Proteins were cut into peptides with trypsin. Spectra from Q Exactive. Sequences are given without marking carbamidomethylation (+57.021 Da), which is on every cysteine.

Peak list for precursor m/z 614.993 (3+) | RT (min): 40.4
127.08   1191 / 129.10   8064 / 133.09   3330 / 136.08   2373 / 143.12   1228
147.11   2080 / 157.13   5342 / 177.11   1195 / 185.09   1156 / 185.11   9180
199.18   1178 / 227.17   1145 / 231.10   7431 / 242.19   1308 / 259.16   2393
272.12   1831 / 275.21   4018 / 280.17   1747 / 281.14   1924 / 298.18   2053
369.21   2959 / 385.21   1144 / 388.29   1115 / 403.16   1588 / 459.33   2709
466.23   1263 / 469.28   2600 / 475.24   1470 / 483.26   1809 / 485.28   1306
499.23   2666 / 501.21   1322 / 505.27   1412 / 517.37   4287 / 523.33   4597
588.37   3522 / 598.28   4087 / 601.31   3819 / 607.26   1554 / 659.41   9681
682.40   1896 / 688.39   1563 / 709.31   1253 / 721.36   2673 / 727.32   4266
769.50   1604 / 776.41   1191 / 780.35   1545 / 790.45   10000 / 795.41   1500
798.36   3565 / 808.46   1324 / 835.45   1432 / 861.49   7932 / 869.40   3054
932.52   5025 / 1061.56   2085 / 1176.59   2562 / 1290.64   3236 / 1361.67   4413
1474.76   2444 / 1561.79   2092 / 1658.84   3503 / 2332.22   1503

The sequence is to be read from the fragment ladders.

The precursor has m/z 614.993 and charge 3+, which gives a neutral mass of 1841.957 Da.

y ladder, read from the C-terminal end, beginning with water plus a proton (19.018):
y1 147.11: +128.09 = K
y2 275.21: +128.10 = K
y3 388.29: +113.08 = L/I
y4 459.33: +71.04 = A
y5 588.37: +129.04 = E
y6 659.41: +71.04 = A
y7 790.45: +131.04 = M
y8 861.49: +71.04 = A
y9 932.52: +71.03 = A
y10 1061.56: +129.04 = E
y11 1176.59: +115.03 = D
y12 1290.64: +114.05 = N
y13 1361.67: +71.03 = A
y14 1474.76: +113.09 = L/I
y15 1561.79: +87.03 = S
y16 1658.84: +97.05 = P
Remainder from the last y ion to MH+: 184.12 = a gap that fits A + L/I (order open)

Together the steps give <184.12>PSLANDEAAMAEALKK, with each open stretch written as its mass. L is written for L/I.

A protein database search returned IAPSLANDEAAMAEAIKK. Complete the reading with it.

- IA: calculated 184.121, observed 184.12
The peptide's calculated mass is 1841.956 Da.

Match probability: 99%
Peak annotations:
ion	m/z
y1-H2O	129.10
y1	147.11
a2	157.13
int IK	242.19
int EAA	272.12
y2	275.21
int PSL-H2O	280.17
int PSL	298.18
b4	369.21
int AEAI	385.21
y3	388.29
int EAAM	403.16
y4	459.33
int PSLAN	483.26
y5	588.37
int PSLAND	598.28
y6	659.41
y7	790.45
y8	861.49
y9	932.52
y10	1061.56
y11	1176.59
y12	1290.64
y13	1361.67
y14	1474.76
y15	1561.79
y16	1658.84